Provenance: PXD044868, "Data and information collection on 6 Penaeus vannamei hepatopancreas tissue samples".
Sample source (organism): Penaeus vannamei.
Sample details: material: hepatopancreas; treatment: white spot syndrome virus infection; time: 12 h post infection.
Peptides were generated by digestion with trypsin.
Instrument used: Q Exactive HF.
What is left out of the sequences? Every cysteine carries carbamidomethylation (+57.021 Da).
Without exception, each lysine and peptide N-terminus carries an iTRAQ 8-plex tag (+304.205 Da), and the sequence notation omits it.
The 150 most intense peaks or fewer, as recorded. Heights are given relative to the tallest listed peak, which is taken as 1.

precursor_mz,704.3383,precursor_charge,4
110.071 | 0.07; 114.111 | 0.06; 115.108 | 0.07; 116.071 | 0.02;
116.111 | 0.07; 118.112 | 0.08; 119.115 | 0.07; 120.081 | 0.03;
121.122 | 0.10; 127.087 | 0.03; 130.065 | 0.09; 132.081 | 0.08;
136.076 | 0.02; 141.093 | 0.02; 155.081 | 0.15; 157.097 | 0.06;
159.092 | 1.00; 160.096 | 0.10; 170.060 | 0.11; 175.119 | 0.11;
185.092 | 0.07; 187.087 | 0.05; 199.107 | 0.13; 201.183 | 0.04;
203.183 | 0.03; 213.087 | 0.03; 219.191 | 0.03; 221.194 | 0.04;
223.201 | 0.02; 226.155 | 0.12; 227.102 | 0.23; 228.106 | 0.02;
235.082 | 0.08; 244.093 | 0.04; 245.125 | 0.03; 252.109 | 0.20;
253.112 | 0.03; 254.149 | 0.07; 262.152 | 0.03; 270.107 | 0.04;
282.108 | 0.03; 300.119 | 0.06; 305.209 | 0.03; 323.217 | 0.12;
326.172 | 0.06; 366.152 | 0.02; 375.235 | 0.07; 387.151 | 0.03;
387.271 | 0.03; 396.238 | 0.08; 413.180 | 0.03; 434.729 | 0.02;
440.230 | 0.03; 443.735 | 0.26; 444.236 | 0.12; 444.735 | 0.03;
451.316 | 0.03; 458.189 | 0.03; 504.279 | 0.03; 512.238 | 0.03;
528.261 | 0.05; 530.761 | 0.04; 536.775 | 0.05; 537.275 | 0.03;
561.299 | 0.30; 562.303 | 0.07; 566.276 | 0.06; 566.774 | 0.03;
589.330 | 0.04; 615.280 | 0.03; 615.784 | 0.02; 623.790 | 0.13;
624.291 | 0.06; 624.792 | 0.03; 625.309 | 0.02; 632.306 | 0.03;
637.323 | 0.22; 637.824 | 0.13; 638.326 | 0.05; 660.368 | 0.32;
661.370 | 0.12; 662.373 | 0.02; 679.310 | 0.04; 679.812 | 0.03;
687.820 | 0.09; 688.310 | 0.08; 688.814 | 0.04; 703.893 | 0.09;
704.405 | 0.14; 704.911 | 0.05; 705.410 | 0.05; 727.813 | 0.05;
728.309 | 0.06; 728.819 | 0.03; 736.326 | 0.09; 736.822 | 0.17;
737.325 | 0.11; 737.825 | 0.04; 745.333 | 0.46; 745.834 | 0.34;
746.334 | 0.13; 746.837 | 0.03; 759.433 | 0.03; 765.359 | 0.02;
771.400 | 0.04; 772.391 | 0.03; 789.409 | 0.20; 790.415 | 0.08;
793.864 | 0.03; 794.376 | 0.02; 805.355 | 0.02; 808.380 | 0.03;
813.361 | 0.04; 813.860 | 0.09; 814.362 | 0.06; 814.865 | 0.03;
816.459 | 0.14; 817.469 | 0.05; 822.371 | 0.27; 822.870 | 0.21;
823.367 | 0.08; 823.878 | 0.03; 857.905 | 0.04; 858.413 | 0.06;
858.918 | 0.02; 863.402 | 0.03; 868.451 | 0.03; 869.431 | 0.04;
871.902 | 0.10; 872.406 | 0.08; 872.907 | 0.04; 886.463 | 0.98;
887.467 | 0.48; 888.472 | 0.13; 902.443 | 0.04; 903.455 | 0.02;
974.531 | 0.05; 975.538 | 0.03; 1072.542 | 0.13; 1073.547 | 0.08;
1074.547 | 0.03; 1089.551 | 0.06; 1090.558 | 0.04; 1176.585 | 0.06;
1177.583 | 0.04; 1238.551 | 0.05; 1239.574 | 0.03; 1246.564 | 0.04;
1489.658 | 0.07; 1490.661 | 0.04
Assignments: y1 175.119 | y2 262.152 | y3 375.235 | y4 504.279 | y5 561.299 | y6 660.368 | y7 789.409 | y8 886.463 | y8++ 443.735 | y9 1072.542 | y9++ 536.775 | b4 771.400 | b5 902.443 | b7++ 530.761 | b8++ 566.276 | b9 1246.564 | b9++ 623.790 | b10++ 687.820 | b11 1489.658 | b11++ 745.333 | b12++ 793.864 | b13++ 822.371 | b14++ 871.902 | y2-NH3 245.125 | y7-NH3 772.391 | y8-H2O 868.451 | y8-NH3 869.431 | y8-H2O++ 434.729 | y9-NH3++ 528.261 | b9-NH3++ 615.280 | b10-NH3++ 679.310 | b11-H2O++ 736.326 | b11-NH3++ 736.822 | b13-H2O++ 813.361 | b13-NH3++ 813.860 | b14-NH3++ 863.402 | internal PG-CO 127.087 | internal PG 155.081 | internal GV 157.097 | internal DP-CO 185.092 | internal PE-CO 199.107 | internal DP 213.087 | internal PE 227.102 | internal DQ 244.093 | internal HN 252.109 | internal PGV 254.149 | internal DPG 270.107 | internal PEV 326.172 | internal WPE 413.180 | internal PGVW 440.230 | internal PEVGE 512.238 | immonium H 110.071 | immonium W 159.092 | reporter ion 114.111 | reporter ion 115.108 | reporter ion 116.111 | reporter ion 118.112 | reporter ion 119.115 | reporter ion 121.122 | immonium W iso1 160.096 | internal PE iso1 228.106 | internal HN iso1 253.112 | y8++ iso1 444.236 | y8++ iso2 444.735 | y9++ iso1 537.275 | y5 iso1 562.303 | b8++ iso1 566.774 | b9-NH3++ iso1 615.784 | b9++ iso1 624.291 | b9++ iso2 624.792 | y6 iso1 661.370 | y6 iso2 662.373 | b10-NH3++ iso1 679.812 | b11-NH3++ iso1 737.325 | b11-NH3++ iso2 737.825 | b11++ iso1 745.834 | b11++ iso2 746.334 | b11++ iso3 746.837 | y7 iso1 790.415 | b13-NH3++ iso1 814.362 | b13-NH3++ iso2 814.865 | b13++ iso1 822.870 | b13++ iso2 823.367 | b14++ iso1 872.406 | b14++ iso2 872.907 | y8 iso1 887.467 | y8 iso2 888.472 | y9 iso1 1073.547 | y9 iso2 1074.547 | b11 iso1 1490.661
Assignment: NHNTMGTADQDPGVWPEVGEISR [0.99]
Modifications: only the fixed ones
Chemical formula: C112[13C]7H184N35[15N]O41S
Monoisotopic mass: 2813.3346 Da
Mass error: -3.7 ppm
Intensity explained: 76%
Cleavages seen: 18 of 22
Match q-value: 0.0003
Organism: Penaeus vannamei